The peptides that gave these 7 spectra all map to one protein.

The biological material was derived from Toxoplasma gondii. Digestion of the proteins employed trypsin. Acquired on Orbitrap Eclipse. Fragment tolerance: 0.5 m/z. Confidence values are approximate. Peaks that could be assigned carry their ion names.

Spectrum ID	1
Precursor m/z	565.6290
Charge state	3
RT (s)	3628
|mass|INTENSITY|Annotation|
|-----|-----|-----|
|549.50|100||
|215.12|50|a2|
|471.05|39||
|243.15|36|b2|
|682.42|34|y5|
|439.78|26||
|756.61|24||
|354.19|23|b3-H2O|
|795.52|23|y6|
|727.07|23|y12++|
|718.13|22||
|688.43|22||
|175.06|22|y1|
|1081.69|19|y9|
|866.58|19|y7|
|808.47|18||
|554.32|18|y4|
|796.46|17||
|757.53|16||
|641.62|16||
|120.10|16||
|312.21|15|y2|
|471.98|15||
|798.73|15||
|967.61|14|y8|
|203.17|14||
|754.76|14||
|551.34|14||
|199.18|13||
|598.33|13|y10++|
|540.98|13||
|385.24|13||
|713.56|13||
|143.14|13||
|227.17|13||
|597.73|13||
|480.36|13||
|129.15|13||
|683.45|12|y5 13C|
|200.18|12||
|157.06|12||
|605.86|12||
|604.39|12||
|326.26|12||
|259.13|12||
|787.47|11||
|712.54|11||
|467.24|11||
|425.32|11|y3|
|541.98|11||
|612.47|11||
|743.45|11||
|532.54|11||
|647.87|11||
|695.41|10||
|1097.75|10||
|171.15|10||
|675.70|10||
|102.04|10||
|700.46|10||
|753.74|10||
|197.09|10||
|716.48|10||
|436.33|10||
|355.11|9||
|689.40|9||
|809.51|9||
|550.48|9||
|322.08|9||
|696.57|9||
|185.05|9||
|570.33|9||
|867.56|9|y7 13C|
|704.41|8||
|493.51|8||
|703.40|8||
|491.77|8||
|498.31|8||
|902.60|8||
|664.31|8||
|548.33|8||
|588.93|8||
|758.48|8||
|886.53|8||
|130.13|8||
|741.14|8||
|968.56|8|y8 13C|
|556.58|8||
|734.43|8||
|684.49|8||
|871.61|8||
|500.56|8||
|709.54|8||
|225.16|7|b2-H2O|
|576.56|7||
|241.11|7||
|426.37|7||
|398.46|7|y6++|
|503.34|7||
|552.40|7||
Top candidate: LEEELNTAIQEIHR
P(correct): 0.99

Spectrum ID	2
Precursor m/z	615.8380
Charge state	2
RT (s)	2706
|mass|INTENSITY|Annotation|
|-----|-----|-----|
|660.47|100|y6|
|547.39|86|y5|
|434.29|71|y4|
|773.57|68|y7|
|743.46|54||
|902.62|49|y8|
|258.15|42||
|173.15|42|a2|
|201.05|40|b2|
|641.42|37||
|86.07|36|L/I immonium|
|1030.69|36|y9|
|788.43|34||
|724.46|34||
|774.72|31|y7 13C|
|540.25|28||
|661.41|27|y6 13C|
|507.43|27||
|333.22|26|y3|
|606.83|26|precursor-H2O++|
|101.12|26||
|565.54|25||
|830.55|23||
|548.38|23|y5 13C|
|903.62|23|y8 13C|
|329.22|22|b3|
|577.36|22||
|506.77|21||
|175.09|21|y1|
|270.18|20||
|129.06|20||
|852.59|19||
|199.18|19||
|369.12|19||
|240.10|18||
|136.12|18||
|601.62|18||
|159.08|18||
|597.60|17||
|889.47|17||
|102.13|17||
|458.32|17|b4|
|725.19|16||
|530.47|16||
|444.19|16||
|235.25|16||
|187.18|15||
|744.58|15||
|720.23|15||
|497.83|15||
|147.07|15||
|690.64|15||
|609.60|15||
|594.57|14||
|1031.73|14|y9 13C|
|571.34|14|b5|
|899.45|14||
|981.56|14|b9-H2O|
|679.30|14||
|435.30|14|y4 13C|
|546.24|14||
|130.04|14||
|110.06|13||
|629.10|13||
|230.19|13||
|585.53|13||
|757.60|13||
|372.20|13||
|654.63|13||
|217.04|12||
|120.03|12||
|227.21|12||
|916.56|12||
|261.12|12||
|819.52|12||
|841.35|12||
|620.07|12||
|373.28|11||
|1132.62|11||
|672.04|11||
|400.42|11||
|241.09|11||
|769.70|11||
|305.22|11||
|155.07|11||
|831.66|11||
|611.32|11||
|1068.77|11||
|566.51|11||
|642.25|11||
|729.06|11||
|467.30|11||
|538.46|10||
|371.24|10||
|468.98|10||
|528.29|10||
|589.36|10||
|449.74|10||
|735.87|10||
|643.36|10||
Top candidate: AEQELLLTTGR
P(correct): 0.99

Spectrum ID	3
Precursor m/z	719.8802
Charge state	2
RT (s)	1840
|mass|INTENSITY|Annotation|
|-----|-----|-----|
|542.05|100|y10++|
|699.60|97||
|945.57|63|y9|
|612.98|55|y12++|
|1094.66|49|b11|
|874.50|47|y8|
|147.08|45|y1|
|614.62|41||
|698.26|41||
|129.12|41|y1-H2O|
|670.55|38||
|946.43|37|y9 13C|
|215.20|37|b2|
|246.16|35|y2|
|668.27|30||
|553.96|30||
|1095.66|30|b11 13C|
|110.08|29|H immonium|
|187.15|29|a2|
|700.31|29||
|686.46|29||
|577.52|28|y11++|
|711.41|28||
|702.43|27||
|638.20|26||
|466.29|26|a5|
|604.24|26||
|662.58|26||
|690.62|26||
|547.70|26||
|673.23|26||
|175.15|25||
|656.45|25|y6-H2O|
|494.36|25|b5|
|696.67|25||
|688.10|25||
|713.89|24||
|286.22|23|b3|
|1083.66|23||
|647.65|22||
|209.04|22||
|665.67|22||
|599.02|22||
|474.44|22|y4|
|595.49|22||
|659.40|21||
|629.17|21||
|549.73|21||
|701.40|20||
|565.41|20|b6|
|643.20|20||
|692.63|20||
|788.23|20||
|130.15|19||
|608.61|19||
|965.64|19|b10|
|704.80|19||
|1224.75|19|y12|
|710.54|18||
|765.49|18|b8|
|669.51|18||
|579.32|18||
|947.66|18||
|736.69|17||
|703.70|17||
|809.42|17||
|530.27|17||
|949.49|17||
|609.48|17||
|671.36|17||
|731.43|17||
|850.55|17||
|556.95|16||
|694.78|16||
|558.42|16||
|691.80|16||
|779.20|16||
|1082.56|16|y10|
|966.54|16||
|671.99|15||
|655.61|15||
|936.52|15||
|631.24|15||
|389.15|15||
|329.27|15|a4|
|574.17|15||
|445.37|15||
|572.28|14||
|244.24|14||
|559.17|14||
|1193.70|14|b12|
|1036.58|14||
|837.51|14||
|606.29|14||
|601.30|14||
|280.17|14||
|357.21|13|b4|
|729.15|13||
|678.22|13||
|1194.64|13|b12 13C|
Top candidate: TLAAHAAEAEEVVK
P(correct): 0.99

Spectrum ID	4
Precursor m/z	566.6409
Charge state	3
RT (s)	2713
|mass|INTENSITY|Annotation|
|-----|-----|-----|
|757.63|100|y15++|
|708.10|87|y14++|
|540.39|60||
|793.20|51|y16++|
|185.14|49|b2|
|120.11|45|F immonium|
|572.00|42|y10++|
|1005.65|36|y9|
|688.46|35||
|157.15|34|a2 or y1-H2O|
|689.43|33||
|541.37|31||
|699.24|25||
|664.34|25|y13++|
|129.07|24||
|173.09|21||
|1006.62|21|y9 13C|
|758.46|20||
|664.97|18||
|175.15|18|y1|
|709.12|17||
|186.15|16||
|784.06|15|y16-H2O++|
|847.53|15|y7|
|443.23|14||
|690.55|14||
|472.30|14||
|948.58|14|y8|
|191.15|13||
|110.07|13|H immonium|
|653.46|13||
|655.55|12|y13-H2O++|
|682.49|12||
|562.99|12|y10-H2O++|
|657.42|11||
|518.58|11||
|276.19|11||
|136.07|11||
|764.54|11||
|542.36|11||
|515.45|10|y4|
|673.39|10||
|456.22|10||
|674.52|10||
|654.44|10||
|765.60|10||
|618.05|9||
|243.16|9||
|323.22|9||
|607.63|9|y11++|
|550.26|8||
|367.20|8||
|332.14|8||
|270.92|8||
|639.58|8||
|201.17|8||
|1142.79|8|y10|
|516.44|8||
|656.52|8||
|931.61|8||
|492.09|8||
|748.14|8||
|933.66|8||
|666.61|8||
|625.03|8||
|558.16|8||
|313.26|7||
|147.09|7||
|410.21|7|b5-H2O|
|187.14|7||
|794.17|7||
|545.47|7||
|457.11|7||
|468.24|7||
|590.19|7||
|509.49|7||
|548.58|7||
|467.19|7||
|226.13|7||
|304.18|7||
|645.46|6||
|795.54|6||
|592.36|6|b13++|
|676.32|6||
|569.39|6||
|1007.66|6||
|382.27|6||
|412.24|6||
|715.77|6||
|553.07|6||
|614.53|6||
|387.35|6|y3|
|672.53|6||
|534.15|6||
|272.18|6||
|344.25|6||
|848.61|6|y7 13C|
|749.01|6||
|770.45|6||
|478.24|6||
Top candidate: LAVSGGAHGTGFQQVLR
P(correct): 0.99

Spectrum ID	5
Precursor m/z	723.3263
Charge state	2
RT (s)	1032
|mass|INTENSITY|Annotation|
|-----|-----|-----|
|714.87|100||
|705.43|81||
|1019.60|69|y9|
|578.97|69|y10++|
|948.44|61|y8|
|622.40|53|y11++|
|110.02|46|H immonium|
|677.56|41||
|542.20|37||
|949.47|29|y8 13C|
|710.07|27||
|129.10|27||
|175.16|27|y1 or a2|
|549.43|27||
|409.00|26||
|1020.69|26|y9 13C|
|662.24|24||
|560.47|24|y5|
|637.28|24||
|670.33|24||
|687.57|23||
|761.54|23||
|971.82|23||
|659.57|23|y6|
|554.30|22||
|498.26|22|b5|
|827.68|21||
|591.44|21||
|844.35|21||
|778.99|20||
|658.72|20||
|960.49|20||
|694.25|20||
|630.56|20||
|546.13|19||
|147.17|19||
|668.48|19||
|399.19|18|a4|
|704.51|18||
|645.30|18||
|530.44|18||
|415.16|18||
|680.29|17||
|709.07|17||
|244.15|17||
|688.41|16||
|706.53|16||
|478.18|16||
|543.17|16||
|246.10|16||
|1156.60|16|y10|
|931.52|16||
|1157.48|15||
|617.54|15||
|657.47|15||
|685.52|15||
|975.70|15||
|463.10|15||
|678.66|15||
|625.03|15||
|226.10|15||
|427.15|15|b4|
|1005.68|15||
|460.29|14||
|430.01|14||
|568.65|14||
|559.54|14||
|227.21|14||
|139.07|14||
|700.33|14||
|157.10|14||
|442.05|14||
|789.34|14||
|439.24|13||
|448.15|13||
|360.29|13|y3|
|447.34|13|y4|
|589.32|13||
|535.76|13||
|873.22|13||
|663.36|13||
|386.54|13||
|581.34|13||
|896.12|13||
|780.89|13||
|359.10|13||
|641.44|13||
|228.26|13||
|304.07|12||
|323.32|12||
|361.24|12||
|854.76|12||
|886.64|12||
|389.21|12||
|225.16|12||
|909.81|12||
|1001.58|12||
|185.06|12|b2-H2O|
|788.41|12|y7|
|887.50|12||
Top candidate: SDSHAC(+57.02)EVLSQGR
P(correct): 0.99

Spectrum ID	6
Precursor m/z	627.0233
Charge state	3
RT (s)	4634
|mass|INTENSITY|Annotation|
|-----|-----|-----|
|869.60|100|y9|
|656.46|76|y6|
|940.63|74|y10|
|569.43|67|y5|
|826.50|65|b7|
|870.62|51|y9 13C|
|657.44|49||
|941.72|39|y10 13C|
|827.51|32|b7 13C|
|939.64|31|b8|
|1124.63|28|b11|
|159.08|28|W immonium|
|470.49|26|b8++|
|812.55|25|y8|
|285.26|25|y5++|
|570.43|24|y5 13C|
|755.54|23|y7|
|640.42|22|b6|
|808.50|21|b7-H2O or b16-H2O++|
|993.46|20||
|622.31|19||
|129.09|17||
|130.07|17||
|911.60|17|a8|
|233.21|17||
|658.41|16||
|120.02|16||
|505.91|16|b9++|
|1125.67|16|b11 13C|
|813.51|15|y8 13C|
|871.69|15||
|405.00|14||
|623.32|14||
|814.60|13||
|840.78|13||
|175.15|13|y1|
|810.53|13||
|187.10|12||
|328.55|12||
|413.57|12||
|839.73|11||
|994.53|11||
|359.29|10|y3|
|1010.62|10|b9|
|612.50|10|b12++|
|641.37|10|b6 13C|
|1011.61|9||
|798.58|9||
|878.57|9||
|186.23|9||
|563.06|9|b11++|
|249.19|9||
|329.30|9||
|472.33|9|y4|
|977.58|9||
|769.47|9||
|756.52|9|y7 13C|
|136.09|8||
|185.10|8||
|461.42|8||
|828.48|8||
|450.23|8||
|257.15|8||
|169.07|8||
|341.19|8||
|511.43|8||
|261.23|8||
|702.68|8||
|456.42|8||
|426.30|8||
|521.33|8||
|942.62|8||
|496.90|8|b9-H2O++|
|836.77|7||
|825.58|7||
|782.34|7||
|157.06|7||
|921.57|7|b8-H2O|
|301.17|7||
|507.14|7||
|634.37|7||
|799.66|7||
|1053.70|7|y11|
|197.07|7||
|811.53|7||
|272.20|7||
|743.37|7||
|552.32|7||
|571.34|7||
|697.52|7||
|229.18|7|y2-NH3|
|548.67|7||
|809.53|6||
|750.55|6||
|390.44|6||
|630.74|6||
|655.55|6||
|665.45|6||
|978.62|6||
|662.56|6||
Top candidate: EASRPVWLAGGVSPLLAR
P(correct): 0.99

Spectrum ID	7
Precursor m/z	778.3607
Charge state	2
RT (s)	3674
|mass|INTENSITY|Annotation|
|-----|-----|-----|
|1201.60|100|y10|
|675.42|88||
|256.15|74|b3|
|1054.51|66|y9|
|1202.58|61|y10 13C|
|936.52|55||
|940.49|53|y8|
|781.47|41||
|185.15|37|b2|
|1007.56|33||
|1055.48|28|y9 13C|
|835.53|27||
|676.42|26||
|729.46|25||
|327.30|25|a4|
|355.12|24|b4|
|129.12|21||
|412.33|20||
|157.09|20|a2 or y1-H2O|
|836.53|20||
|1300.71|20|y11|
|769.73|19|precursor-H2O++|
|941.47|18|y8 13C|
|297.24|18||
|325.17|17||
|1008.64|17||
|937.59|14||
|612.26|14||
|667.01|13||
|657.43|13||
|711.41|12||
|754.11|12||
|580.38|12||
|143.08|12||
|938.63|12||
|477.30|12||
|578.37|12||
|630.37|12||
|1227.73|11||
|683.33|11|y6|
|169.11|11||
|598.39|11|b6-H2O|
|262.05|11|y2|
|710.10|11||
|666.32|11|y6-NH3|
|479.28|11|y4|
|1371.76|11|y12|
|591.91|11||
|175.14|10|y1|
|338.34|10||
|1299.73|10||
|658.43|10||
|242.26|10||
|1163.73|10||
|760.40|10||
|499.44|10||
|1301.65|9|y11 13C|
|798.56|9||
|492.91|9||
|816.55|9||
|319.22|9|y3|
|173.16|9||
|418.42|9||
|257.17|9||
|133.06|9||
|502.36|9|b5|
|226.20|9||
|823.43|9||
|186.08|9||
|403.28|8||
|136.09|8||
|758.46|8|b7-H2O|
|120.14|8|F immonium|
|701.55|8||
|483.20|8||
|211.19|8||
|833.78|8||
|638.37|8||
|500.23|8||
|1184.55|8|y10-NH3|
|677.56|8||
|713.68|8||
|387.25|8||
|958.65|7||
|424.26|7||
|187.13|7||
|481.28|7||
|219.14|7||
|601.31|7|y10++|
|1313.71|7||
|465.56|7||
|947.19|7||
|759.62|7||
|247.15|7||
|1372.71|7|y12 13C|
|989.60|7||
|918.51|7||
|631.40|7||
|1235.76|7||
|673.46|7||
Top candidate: LAAVFNC(+57.02)PGFC(+57.02)GSR
P(correct): 0.99

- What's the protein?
  Spindle assembly abnormal protein 6 N-terminal domain-containing protein (TGME49_306430, S8F1W0).

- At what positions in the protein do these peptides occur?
  EASRPVWLAGGVSPLLAR (385-402), LAVSGGAHGTGFQQVLR (444-460), LAAVFNCPGFCGSR (527-540), TLAAHAAEAEEVVK (676-689), AEQELLLTTGR (716-726), LEEELNTAIQEIHR (828-841), SDSHACEVLSQGR (1056-1068).

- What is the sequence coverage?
  They cover 9% of the protein, 101 of its 1150 residues.